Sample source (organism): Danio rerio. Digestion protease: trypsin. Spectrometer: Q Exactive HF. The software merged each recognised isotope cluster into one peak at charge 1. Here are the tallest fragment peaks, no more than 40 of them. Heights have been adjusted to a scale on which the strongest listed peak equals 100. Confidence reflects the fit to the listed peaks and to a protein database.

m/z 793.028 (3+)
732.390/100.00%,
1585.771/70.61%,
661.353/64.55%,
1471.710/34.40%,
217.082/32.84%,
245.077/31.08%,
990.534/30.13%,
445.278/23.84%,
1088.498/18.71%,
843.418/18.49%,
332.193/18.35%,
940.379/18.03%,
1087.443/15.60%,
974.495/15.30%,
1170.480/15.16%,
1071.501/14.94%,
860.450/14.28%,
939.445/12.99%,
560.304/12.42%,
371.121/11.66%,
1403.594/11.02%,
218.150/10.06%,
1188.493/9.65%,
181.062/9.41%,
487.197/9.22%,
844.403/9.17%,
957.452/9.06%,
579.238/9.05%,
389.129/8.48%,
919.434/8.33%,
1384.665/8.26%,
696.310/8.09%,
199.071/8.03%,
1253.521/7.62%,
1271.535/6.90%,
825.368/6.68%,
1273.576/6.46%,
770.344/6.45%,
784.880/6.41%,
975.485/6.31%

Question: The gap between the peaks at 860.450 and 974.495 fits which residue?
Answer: For a gap of 114.045, the match is asparagine (N), with residue mass 114.043.

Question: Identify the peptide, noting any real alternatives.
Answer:
* DESGIWHDFTTNNQATDLNAK (99%)

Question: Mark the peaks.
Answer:
mz,ion
732.390,y7
661.353,y6
217.082,a2
245.077,b2
445.278,y4
843.418,y8-17
332.193,y3
940.379,b8
1087.443,b9
974.495,y9
1170.480,b10-18
1071.501,y10-17
860.450,y8
560.304,y5
371.121,b4-18
1403.594,b12
218.150,y2
1188.493,b10
957.452,y9-17
389.129,b4
1271.535,b11-18

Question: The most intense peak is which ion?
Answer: What appears at m/z 732.390 is y7, namely the last 7 residues (ATDLNAK), charge 1+.

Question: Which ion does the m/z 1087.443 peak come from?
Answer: That peak, m/z 1087.443, is b9: the first 9 residues (DESGIWHDF), charge 1+.